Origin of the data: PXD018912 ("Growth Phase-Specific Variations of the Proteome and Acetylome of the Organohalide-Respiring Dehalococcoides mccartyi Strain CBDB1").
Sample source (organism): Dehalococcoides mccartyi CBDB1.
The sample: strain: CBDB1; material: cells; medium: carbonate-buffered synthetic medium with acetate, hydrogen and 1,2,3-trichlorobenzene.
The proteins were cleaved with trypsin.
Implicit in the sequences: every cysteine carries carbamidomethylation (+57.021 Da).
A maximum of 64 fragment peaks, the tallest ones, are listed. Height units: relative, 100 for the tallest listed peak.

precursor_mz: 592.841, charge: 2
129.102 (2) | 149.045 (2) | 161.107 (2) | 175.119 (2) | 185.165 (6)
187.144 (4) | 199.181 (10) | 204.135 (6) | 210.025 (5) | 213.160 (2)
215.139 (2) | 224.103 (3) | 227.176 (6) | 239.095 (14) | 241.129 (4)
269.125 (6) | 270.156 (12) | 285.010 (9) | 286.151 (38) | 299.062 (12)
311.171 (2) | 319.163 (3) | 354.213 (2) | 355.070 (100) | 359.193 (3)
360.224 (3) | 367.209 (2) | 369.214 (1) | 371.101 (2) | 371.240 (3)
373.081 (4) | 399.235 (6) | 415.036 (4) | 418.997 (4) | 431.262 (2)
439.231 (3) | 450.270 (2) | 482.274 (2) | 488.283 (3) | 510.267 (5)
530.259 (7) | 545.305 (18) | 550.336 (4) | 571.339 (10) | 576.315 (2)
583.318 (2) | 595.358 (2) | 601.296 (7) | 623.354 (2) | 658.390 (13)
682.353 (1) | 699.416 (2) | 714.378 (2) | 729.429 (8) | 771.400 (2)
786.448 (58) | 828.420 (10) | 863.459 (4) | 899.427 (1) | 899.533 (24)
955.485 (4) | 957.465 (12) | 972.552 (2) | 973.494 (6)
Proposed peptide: GGK[Carbamyl]IGALGGAGVGK
Probability: 80%
Next best: [Carbamyl]-GGKIGALGGAGVGK (10%)
Source protein: ATP synthase subunit beta (atpD, Q3ZZT7) | Organism: Dehalococcoides mccartyi | Measured neutral mass: 1183.667 Da
Marked peaks (top candidate):
m/z 129.10: y1-H2O
m/z 204.14: y2
m/z 269.13: b3-NH3
m/z 286.15: b3
m/z 360.22: y4
m/z 371.24: a4
m/z 399.24: b4
m/z 431.26: y5
m/z 439.23: b5-NH3
m/z 450.27: y11^2
m/z 482.27: b12-H2O^2
m/z 488.28: y6
m/z 510.27: b6-NH3
m/z 545.31: y7
m/z 623.35: b7-NH3
m/z 658.39: y8
m/z 729.43: y9
m/z 786.45: y10
m/z 899.53: y11